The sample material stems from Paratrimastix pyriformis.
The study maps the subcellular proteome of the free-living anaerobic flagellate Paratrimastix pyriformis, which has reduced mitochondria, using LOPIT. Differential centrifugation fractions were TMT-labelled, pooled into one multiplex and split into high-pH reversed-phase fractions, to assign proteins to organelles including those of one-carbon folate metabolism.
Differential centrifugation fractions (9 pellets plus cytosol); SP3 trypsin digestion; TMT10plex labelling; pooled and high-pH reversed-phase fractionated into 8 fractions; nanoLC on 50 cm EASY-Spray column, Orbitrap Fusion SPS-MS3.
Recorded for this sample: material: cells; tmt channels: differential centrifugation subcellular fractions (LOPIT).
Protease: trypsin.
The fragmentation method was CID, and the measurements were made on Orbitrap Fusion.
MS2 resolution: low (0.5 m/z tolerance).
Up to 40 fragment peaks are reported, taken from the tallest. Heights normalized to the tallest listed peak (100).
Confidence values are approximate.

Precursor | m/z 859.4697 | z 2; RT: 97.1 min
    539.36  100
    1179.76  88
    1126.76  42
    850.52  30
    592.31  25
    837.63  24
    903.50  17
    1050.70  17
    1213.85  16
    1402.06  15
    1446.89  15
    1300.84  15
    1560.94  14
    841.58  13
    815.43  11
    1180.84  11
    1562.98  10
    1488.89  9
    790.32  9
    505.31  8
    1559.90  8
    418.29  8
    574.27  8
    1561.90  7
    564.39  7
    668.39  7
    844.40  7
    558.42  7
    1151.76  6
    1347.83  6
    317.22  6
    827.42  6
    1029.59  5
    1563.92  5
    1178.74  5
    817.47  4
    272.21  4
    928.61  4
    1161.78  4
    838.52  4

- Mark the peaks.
  y2: 272.21
b1: 317.22
b2: 418.29
b3: 505.31
y5: 539.36
a4: 564.39
b4-H2O: 574.27
b4: 592.31
y6: 668.39
b6: 790.32
y7: 815.43
precursor-H2O^2: 850.52
b7: 903.50
y8: 928.61
y9: 1029.59
b8: 1050.70
y10: 1126.76
a9: 1151.76
b9-H2O: 1161.78
b9: 1179.76
b9 13C: 1180.84
y11: 1213.85
y12: 1300.84
b11: 1347.83
y13: 1402.06
b12: 1446.89

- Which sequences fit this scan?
  [TMT6plex]-STSSPTLFEPAVPR
Match probability: 99%